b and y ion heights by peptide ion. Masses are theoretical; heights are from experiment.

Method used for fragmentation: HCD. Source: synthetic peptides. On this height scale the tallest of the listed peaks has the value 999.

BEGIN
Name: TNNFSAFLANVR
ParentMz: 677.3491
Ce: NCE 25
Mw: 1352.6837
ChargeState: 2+
m/z	Int.	assignment
175.12	70	y1
216.10	621	b2
274.19	67	y2
330.14	384	b3
388.23	187	y3
439.25	2	y8^2+
459.27	402	y4
477.21	293	b4
512.78	10	y9^2+
564.24	66	b5
569.80	40	y10^2+
572.35	360	y5
626.83	19	y11^2+
635.28	56	b6
719.42	540	y6
782.35	25	b7
790.46	439	y7
877.49	999	y8
895.43	21	b8
966.47	11	b9
1024.56	264	y9
1080.51	4	b10
1138.60	238	y10
1179.58	8	b11
1252.64	4	y11
END

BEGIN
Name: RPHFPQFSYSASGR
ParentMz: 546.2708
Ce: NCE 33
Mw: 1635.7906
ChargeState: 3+
m/z	Int.	assignment
175.12	553	y1
254.16	440	b2
269.65	263	b4^2+
318.17	222	b5^2+
319.17	185	y3
382.20	776	b6^2+
390.21	298	y4
391.22	416	b3
455.74	135	b7^2+
477.24	981	y5
499.25	134	b8^2+
538.29	999	b4
640.30	719	y6
727.34	969	y7
763.40	402	b6
874.41	872	y8
997.50	45	b8
1002.46	144	y9
1099.52	155	y10
END

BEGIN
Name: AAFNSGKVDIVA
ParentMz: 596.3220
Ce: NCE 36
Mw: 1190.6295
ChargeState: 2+
m/z	Int.	assignment
143.08	178	b2
189.12	358	y2
290.15	81	b3
404.19	47	b4
417.23	29	y4
445.72	41	b9^2+
491.22	65	b5
548.25	42	b6
644.40	16	y6
676.34	74	b7
701.42	38	y7
775.41	140	b8
788.45	50	y8
890.44	999	b9
902.49	47	y9
1003.52	298	b10
1049.56	13	y10
END

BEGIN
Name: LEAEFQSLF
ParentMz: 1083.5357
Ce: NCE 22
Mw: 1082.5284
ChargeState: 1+
m/z	Int.	assignment
243.13	19	b2
314.17	28	b3
443.21	72	b4
494.26	188	y4
590.28	169	b5
641.33	190	y5
718.34	523	b6
770.37	58	y6
805.37	452	b7
841.41	93	y7
918.46	999	b8
END

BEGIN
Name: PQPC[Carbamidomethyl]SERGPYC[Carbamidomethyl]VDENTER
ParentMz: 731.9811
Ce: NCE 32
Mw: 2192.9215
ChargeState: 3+
m/z	Int.	assignment
175.12	69	y1
226.12	264	b2
304.16	4	y2
405.21	7	y3
519.25	34	y4
648.29	112	y5
670.28	7	y11^2+
716.31	8	b12^2+
748.33	33	y12^2+
763.32	39	y6
812.85	11	y13^2+
856.37	53	y14^2+
862.39	29	y7
936.39	82	y15^2+
984.91	999	y16^2+
1022.42	21	y8
1048.94	21	y17^2+
1185.48	6	y9
1282.54	10	y10
1339.56	27	y11
END

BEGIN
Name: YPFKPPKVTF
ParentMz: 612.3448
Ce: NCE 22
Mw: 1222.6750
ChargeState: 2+
m/z	Int.	assignment
166.09	154	y1
261.12	232	b2
267.13	467	y2
366.20	48	y3
408.19	174	b3
429.75	50	b7^2+
479.28	242	b8^2+
482.29	127	y8^2+
529.81	808	b9^2+
530.81	893	y9^2+
536.29	438	b4
591.35	35	y5
688.40	999	y6
816.50	155	y7
858.49	125	b7
957.56	367	b8
963.57	349	y8
1060.62	55	y9
END

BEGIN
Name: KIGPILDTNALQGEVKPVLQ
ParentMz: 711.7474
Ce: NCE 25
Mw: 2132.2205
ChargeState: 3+
m/z	Int.	assignment
147.08	751	y1
242.19	46	b2
260.16	325	y2
299.21	30	b3
456.28	185	y4
476.78	81	b9^2+
499.29	256	y9^2+
509.34	104	b5
512.30	573	b10^2+
555.83	95	y10^2+
568.84	271	b11^2+
584.38	275	y5
622.43	121	b6
632.87	326	b12^2+
661.38	148	b13^2+
683.45	273	y6
725.90	198	b14^2+
737.46	65	b7
756.41	23	y14^2+
775.43	119	b15^2+
812.49	141	y7
838.50	36	b8
839.48	43	b16^2+
869.51	999	y8
937.54	472	b18^2+
946.53	19	y18^2+
952.55	105	b9
994.08	771	b19^2+
997.57	428	y9
1023.58	638	b10
1110.65	45	y10
1136.67	395	b11
1264.73	50	b12
1549.86	22	b15
END

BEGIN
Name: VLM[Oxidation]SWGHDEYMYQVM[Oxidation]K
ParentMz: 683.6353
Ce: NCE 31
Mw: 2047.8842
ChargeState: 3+
m/z	Int.	assignment
147.11	409	y1
213.16	885	b2
294.15	687	y2
360.20	173	b3
393.22	404	y3
521.28	232	y4
536.23	79	b9^2+
708.80	238	y11^2+
801.84	258	y12^2+
815.38	288	y6
845.36	748	y13^2+
878.38	193	b14^2+
918.87	999	y14^2+
975.42	228	y15^2+
978.44	82	y7
1071.46	89	b9
1107.48	153	y8
1222.51	184	y9
1416.59	64	y11
END

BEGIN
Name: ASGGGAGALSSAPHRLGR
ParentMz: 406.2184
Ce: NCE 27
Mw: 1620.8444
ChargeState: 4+
m/z	Int.	assignment
159.08	45	b2
175.12	16	y1
216.10	3	b3
232.14	3	y2
245.82	8	y6^3+
251.17	2	y4^2+
269.50	3	y7^3+
273.12	3	b4
298.51	2	y8^3+
319.70	3	y5^2+
327.52	18	y9^3+
330.14	20	b5
345.22	10	y3
365.21	13	y10^3+
368.22	101	y6^2+
401.18	10	b6
403.74	65	y7^2+
407.90	2	y12^3+
431.58	2	y13^3+
447.26	254	y8^2+
458.20	52	b7
469.59	2	y15^3+
488.60	2	y16^3+
490.77	999	y9^2+
501.33	3	y4
529.24	68	b8
547.31	325	y10^2+
582.83	75	y11^2+
611.34	242	y12^2+
638.38	2	y5
642.32	7	b9
646.86	34	y13^2+
675.37	28	y14^2+
695.86	2	b16^2+
703.88	27	y15^2+
732.39	9	y16^2+
735.44	5	y6
END

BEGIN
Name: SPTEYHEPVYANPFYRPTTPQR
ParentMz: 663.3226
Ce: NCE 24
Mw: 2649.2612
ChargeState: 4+
m/z	Int.	assignment
175.12	14	y1
185.09	161	b2
286.14	22	b3
358.16	28	b6^2+
415.18	35	b4
421.56	190	y10^3+
422.68	155	b7^2+
428.24	10	y7^2+
459.57	69	y11^3+
471.20	112	b8^2+
483.25	12	y12^3+
509.78	47	y8^2+
520.74	168	b9^2+
537.61	59	y13^3+
578.25	12	b5
583.31	90	y9^2+
602.27	150	b10^2+
602.98	396	y15^3+
631.84	999	y10^2+
637.79	121	b11^2+
646.00	8	y16^3+
651.30	21	b16^3+
688.86	463	y11^2+
691.68	40	y17^3+
694.81	96	b12^2+
699.38	16	y6
715.30	46	b6
724.38	436	y12^2+
746.04	79	y18^3+
783.37	36	b20^3+
789.05	96	y19^3+
805.91	650	y13^2+
822.73	444	y20^3+
826.06	18	b21^3+
844.35	197	b7
855.08	51	y21^3+
855.44	85	y14^2+
903.97	350	y15^2+
968.49	42	y16^2+
1040.47	137	b9
1203.53	22	b10
1274.57	26	b11
1388.61	22	b12
END